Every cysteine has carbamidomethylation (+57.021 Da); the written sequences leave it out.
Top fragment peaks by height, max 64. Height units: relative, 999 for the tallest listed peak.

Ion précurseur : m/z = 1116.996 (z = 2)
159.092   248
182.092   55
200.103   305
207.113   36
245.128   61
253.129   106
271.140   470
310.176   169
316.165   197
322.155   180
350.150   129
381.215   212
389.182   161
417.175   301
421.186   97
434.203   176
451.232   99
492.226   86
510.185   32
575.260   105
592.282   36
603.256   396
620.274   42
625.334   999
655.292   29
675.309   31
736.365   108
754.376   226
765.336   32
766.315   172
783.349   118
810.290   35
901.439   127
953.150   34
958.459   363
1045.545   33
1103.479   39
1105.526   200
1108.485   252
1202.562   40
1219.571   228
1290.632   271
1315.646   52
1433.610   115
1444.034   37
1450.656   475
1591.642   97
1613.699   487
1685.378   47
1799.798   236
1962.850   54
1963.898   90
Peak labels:
y2 +YK: 310.176
y3 +A: 381.215
y5 +PF: 625.334
y6 +E: 754.376
y7 +F: 901.439
y8 +G: 958.459
y9 +F: 1105.526
y10 +N: 1219.571
y11 +A: 1290.632
y12 +C: 1450.656
y13 +Y: 1613.699
y14 +W: 1799.798
y15 +Y: 1962.850
b2 +QA: 200.103
b3 +A: 271.140
b4 +Y: 434.203
b5 +W: 620.274
b6 +Y: 783.349
y6-H2O: 736.365
y10-NH3: 1202.562
y12-NH3: 1433.610
b2-H2O: 182.092
b3-H2O: 253.129
b4-NH3: 417.175
b5-NH3: 603.256
b6-H2O: 765.336
b6-NH3: 766.315
b13-NH3: 1591.642
prec-NH3^2: 1108.485
internal PF: 245.128
internal PFA: 316.165
internal YW-CO: 322.155
internal YW: 350.150
internal AYW: 421.186
internal AAYW: 492.226
imm(W): 159.092
Ranking:
* QAAYWYCANFGFEPFAYK - 0.99
PTMs: only the fixed ones | Theoretical neutral mass: 2231.9775 Da | Intensity explained: 90% | Bonds covered: 14 of 17 | Neutral mass: 2231.977 Da

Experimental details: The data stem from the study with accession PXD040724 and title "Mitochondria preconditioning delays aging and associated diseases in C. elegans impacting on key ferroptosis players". Material from Caenorhabditis elegans was analysed. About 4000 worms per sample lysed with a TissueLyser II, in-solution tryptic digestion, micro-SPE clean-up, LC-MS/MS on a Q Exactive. Digestion enzyme: trypsin. Tandem mass spectra were obtained on Q Exactive.